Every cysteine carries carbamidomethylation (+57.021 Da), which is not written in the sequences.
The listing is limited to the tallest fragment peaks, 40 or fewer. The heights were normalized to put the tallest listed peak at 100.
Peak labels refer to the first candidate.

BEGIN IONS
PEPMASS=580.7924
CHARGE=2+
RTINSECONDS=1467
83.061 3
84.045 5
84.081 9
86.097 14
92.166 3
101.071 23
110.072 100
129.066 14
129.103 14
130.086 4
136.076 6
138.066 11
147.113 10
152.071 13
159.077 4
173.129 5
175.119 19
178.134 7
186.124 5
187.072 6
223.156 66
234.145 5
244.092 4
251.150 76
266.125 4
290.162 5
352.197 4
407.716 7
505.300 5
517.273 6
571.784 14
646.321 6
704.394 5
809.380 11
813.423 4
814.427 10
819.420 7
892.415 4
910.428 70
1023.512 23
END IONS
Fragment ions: {"175.119": "y(1) +R", "517.273": "y(4) +NVE", "646.321": "y(5) +E", "809.380": "y(6) +Y", "910.428": "y(7) +T", "1023.512": "y(8) +L", "251.150": "b(2) +HL", "352.197": "b(3) +T", "892.415": "y(7)-H2O", "223.156": "a(2)", "571.784": "p-H2O++", "244.092": "internal EN", "84.045": "imm(E-H2O)", "86.097": "imm(L/I)", "110.072": "imm(H)", "136.076": "imm(Y)"}
First choice: HLTYENVER 99%
Formula: C50H77N15O17 | Monoisotopic mass: 1159.5622 Da | Precursor mass error: +6.9 ppm | Matched intensity: 70% | Backbone bonds with an ion: 6 of 8 | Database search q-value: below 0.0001 | Precursor neutral mass: 1159.570 Da

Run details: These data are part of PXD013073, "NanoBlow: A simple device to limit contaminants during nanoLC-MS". The biological source of the sample is Mus musculus. Sample conditions: material: brain tryptic digest; dose: 100 ng peptide injected. Protease used: trypsin. Instrument used: Q Exactive. Fragmentation used: HCD.